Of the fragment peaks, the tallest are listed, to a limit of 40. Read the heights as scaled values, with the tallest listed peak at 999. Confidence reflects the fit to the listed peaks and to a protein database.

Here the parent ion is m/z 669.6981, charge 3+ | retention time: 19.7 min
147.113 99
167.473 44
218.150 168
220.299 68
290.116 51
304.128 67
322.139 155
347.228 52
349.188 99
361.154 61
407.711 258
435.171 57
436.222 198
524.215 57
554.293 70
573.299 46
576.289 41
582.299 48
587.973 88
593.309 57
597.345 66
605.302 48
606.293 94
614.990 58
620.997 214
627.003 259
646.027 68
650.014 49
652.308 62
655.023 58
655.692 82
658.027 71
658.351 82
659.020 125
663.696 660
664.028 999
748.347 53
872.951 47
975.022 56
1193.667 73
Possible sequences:
1. RAVSREDSQRPGAHLTVK: weak, 60%
Neutral mass: 2006.072 Da
Peak labels: 147.113 y1 | 347.228 y3 | 407.711 b7 2+ | 593.309 b10 2+ | 597.345 y11 2+ | 663.696 prec-H2O 3+ | 664.028 prec-NH3 3+ | 872.951 b16-NH3 2+ | 1193.667 y11

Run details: This one is from Homo sapiens. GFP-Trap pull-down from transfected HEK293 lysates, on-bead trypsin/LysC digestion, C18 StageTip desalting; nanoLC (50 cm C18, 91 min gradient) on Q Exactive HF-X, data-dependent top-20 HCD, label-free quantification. The sample: strain: HEK293; material: cell lysate; extract: GFP-Trap affinity pull-down. Proteolysis was carried out with trypsin. The measurements used Q Exactive HF-X as the mass spectrometer and HCD for fragmentation.